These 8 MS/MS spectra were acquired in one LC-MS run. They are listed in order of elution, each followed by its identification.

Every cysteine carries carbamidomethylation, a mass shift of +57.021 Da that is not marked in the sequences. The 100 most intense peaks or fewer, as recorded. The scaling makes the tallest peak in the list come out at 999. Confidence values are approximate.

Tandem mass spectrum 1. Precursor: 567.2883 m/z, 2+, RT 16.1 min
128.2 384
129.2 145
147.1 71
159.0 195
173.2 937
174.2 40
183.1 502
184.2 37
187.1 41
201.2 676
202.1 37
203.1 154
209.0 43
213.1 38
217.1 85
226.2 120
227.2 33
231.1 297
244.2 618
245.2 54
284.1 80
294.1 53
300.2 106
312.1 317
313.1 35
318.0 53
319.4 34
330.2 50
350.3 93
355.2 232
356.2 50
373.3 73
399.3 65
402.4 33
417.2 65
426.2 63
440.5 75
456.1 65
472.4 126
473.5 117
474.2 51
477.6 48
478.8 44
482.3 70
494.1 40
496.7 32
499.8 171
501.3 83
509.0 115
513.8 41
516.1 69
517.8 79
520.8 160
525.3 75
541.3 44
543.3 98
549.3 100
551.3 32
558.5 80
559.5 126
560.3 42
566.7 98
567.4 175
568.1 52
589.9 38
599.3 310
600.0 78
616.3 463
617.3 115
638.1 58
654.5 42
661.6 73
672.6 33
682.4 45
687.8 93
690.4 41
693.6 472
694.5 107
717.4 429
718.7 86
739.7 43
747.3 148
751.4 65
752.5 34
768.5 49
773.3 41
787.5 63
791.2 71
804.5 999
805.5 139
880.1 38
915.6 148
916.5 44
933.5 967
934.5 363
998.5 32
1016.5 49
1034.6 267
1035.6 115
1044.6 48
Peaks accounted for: 147.1 [y1], 173.2 [a2], 183.1 [b2-H2O], 201.2 [b2], 226.2 [y2-H2O], 244.2 [y2], 330.2 [b3], 350.3 [y7-H2O²⁺], 373.3 [y3], 399.3 [b4-H2O], 417.2 [b4], 472.4 [y4], 509.0 [y10-H2O²⁺], 517.8 [y10²⁺], 541.3 [y5-H2O], 558.5 [precursor-H2O²⁺], 559.5 [y5], 560.3 [y5 13C], 616.3 [y6], 617.3 [y6 13C], 717.4 [y7], 787.5 [y8-NH3], 804.5 [y8], 805.5 [y8 13C], 915.6 [y9-H2O], 933.5 [y9], 934.5 [y9 13C], 1016.5 [y10-H2O], 1034.6 [y10], 1035.6 [y10 13C]
Suggested sequence: VTESTGSVEPK (99%)
PTMs: none | Calculated monoisotopic mass: 1132.5612 Da

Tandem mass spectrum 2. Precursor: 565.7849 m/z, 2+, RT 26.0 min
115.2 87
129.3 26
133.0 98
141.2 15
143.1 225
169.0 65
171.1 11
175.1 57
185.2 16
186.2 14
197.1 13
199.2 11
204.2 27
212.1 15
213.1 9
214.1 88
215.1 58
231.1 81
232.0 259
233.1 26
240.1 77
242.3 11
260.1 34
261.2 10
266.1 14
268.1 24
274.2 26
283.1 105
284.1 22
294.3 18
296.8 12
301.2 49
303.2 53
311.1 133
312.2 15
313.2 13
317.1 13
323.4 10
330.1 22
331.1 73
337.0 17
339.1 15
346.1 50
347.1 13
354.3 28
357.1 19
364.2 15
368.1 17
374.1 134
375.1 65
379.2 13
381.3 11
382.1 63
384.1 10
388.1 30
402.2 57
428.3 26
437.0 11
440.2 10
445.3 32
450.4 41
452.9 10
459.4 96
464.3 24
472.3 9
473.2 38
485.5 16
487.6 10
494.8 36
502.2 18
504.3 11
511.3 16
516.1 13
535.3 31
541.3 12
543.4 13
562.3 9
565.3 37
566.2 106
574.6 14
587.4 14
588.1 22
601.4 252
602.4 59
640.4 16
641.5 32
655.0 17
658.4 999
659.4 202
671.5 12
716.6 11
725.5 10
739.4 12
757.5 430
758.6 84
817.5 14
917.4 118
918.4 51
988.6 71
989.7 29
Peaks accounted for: 115.2 [a2], 143.1 [b2], 175.1 [y1], 214.1 [b3], 274.2 [y2], 301.2 [y5²⁺], 346.1 [a4], 374.1 [b4], 445.3 [a5], 459.4 [y8²⁺], 473.2 [b5], 494.8 [y9²⁺], 601.4 [y5], 602.4 [y5 13C], 641.5 [y6-NH3], 658.4 [y6], 659.4 [y6 13C], 757.5 [y7], 758.6 [y7 13C], 917.4 [y8], 918.4 [y8 13C], 988.6 [y9], 989.7 [y9 13C]
Suggested sequence: AAACVGPETVR (99%)
PTMs: only the fixed ones | Calculated monoisotopic mass: 1129.5550 Da

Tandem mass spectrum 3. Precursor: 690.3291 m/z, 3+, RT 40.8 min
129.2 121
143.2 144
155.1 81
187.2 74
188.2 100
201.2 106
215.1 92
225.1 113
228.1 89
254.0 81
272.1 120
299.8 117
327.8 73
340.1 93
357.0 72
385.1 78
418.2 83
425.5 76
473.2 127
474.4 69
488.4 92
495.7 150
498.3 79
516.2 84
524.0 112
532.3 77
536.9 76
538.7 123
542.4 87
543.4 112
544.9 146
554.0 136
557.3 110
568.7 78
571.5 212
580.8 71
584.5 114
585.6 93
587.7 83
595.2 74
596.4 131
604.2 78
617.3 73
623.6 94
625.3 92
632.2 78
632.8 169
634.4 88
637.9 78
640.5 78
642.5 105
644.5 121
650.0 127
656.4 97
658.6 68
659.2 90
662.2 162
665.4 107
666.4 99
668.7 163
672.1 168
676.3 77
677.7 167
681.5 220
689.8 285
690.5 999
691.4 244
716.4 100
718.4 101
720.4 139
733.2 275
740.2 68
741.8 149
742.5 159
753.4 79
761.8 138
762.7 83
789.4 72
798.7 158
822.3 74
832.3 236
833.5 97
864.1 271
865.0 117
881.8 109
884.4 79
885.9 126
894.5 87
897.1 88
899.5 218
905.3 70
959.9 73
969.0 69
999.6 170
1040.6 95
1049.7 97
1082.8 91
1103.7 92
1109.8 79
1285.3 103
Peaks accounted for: 143.2 [b2], 254.0 [b3-H2O], 272.1 [b3], 418.2 [y4], 642.5 [y13²⁺], 677.7 [y14²⁺], 741.8 [y15²⁺], 789.4 [y16-H2O²⁺], 798.7 [y16²⁺], 832.3 [y8], 864.1 [y17²⁺], 899.5 [y18²⁺], 999.6 [y20²⁺], 1040.6 [y10]
Suggested sequence: AAEAMIQATAAHAPSDDAATR (99%)
PTMs: none | Calculated monoisotopic mass: 2067.9644 Da

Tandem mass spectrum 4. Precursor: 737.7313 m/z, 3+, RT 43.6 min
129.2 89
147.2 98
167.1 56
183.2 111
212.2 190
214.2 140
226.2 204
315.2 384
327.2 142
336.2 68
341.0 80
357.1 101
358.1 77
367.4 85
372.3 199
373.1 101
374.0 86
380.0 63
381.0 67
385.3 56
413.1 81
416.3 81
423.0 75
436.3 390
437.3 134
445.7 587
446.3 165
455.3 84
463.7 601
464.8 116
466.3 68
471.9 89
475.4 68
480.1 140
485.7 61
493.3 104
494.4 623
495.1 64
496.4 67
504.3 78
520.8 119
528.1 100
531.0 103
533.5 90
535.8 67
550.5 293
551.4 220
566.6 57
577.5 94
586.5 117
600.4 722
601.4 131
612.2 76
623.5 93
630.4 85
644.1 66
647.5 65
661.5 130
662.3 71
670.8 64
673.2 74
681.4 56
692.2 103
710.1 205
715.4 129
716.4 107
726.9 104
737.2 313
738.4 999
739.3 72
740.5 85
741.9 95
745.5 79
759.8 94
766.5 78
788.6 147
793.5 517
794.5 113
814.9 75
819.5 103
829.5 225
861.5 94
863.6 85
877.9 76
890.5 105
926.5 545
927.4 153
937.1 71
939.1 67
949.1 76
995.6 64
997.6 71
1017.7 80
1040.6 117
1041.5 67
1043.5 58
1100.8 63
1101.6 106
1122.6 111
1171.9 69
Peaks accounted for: 129.2 [y1-H2O], 147.2 [y1], 226.2 [b3-H2O], 315.2 [y3], 416.3 [y4], 445.7 [b9²⁺], 455.3 [b5], 463.7 [y9²⁺], 494.4 [b10²⁺], 586.5 [b12²⁺ or y17³⁺], 600.4 [y6], 601.4 [y6 13C], 661.5 [y13²⁺], 692.2 [b14²⁺], 710.1 [y14²⁺], 715.4 [y7], 766.5 [y15²⁺], 793.5 [b8], 794.5 [b8 13C], 814.9 [y16²⁺], 829.5 [y8], 890.5 [b9], 926.5 [y9], 949.1 [b19²⁺], 997.6 [b20²⁺], 1040.6 [y10], 1041.5 [y10 13C]
Suggested sequence: GSVNPKPLPPLANPNDPSTPAK (99%)
PTMs: none | Calculated monoisotopic mass: 2210.1695 Da

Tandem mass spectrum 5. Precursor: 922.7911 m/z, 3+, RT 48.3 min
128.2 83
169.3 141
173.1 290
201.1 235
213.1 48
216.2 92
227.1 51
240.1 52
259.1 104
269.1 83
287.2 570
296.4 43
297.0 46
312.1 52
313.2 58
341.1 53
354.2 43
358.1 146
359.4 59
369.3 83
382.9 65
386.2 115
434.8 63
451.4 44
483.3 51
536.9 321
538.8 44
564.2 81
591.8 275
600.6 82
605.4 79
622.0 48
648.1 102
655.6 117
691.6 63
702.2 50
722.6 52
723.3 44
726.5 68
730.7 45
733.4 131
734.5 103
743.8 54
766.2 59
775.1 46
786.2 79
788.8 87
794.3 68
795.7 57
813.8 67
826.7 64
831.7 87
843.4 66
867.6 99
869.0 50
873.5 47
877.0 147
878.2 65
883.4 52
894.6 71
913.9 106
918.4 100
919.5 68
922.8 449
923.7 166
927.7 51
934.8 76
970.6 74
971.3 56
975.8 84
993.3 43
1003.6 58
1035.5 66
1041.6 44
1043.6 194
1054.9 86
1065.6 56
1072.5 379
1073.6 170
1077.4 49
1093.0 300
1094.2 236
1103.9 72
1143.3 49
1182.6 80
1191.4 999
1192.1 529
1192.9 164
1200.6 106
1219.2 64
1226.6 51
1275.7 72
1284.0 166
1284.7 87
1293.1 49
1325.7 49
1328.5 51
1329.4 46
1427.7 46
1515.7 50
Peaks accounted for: 173.1 [a2], 201.1 [b2], 240.1 [b3-H2O], 287.2 [a4], 386.2 [b5], 483.3 [b6], 536.9 [y12²⁺], 605.4 [y6], 733.4 [y8], 843.4 [y9-H2O], 877.0 [y18²⁺], 918.4 [y10], 919.5 [y10 13C], 1043.6 [y21²⁺], 1072.5 [y12], 1073.6 [y12 13C], 1093.0 [y22²⁺], 1191.4 [y24²⁺], 1200.6 [y13], 1226.6 [y25²⁺], 1284.0 [y27²⁺], 1328.5 [y14], 1329.4 [y14 13C], 1427.7 [y15]
Suggested sequence: VTGGAPVVFDATHSVQQPGGQGATSGGQR (99%)
PTMs: none | Calculated monoisotopic mass: 2765.3481 Da | Taxon: Methylorubrum extorquens

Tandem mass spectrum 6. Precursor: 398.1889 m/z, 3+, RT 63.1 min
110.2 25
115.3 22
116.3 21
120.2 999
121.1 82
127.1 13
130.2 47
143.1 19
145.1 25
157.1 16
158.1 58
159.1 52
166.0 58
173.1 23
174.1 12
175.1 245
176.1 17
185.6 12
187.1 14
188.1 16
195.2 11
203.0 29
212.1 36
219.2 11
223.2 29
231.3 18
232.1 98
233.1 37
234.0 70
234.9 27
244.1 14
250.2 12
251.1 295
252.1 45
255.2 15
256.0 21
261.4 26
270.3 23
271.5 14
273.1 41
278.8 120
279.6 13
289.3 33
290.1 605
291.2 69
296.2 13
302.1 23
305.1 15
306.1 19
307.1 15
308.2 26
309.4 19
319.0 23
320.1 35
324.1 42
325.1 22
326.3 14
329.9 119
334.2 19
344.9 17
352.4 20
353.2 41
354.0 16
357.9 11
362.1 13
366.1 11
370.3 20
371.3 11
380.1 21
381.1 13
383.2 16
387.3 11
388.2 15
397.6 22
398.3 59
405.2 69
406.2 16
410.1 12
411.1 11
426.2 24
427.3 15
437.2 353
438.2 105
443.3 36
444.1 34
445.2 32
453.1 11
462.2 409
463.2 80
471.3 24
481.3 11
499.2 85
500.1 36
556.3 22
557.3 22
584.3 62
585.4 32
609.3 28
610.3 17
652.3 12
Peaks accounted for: 120.2 [immonium F], 158.1 [y1-NH3], 175.1 [y1], 232.1 [y4²⁺], 251.1 [b2], 290.1 [y2], 405.2 [y3], 406.2 [y3 13C], 437.2 [b3], 438.2 [b3 13C], 462.2 [y4], 463.2 [y4 13C], 584.3 [b4], 609.3 [y5]
Suggested sequence: IHWFFGDDR (99%)
PTMs: none | Calculated monoisotopic mass: 1191.5461 Da | Taxon: Methylorubrum extorquens

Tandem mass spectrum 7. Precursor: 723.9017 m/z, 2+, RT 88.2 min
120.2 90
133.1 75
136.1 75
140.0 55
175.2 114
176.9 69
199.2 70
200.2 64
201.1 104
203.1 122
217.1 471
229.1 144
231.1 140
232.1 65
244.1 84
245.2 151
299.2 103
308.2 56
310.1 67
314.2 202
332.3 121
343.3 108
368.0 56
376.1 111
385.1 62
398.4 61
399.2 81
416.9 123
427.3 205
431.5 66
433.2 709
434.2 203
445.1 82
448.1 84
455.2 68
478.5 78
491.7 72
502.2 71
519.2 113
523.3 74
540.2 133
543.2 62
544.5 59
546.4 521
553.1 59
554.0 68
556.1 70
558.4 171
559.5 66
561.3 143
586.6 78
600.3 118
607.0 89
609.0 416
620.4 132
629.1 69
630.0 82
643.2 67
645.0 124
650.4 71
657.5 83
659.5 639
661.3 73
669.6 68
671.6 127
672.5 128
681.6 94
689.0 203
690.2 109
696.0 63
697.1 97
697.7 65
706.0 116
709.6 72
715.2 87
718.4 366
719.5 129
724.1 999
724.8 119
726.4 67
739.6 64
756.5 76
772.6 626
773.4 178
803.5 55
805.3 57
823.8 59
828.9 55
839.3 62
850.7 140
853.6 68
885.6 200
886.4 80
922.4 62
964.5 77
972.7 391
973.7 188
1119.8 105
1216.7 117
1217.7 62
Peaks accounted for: 120.2 [immonium F], 175.2 [y1], 203.1 [a2], 231.1 [b2], 310.1 [b3-H2O], 376.1 [y4], 433.2 [y5], 434.2 [y5 13C], 546.4 [y6], 609.0 [y12²⁺], 657.5 [b6-H2O], 659.5 [y7], 715.2 [precursor-H2O²⁺], 772.6 [y8], 773.4 [y8 13C], 885.6 [y9], 886.4 [y9 13C], 972.7 [y10], 973.7 [y10 13C], 1119.8 [y11], 1216.7 [y12], 1217.7 [y12 13C]
Suggested sequence: TEPFSILLIGSGGR (99%)
PTMs: none | Calculated monoisotopic mass: 1445.7878 Da | Taxon: Methylorubrum extorquens

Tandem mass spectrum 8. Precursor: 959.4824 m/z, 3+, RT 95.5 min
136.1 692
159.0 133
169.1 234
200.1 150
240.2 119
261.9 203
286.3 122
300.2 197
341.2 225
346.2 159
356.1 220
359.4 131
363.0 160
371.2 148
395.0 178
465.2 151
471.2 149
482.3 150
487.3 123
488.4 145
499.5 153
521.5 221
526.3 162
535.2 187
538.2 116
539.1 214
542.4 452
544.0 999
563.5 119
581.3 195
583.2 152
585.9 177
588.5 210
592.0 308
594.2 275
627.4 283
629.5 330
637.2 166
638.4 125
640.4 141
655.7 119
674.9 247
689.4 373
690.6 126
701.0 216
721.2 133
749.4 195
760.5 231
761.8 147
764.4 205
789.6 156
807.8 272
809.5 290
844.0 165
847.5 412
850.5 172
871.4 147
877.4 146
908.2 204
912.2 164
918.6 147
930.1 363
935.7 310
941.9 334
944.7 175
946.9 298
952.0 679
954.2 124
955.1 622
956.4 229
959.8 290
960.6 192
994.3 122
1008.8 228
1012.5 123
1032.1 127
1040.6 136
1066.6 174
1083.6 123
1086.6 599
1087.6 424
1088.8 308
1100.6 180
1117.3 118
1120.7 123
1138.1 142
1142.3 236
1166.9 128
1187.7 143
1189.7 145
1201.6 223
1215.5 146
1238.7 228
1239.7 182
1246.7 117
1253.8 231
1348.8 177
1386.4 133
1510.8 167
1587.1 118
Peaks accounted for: 136.1 [immonium Y], 341.2 [y3-H2O], 359.4 [y3], 487.3 [y5], 542.4 [b10²⁺], 544.0 [y12²⁺], 588.5 [y6], 592.0 [b11²⁺], 640.4 [a6], 689.4 [y7], 749.4 [b7-H2O], 760.5 [y8], 847.5 [y9], 918.6 [y10], 935.7 [b17-H2O²⁺], 944.7 [b17²⁺], 1083.6 [b10], 1086.6 [y12], 1087.6 [y12 13C], 1187.7 [y13], 1253.8 [b12]
Suggested sequence: LAQPEEVANMVAYLCTPAASATTGAALR (90%)
PTMs: only the fixed ones | Calculated monoisotopic mass: 2875.4208 Da | Taxon: Methylorubrum extorquens

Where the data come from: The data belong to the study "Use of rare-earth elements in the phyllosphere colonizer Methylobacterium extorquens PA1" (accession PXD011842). Source species: Methylorubrum extorquens PA1. Cells lysed in 8 M urea by sonication, reduced with TCEP, alkylated with iodoacetamide, trypsin-digested, C18-desalted; nanoLC on a 50 cm EASY-Spray C18 column, Orbitrap Fusion DDA top-speed with HCD and ion-trap MS2. Sample conditions: strain: PA1; material: bacterial cells; setting: in planta (Arabidopsis thaliana phyllosphere). Digestion protease: trypsin. The spectra come from Orbitrap Fusion, and fragmentation was by HCD. Fragment masses are of low resolution, good to about 0.5 m/z.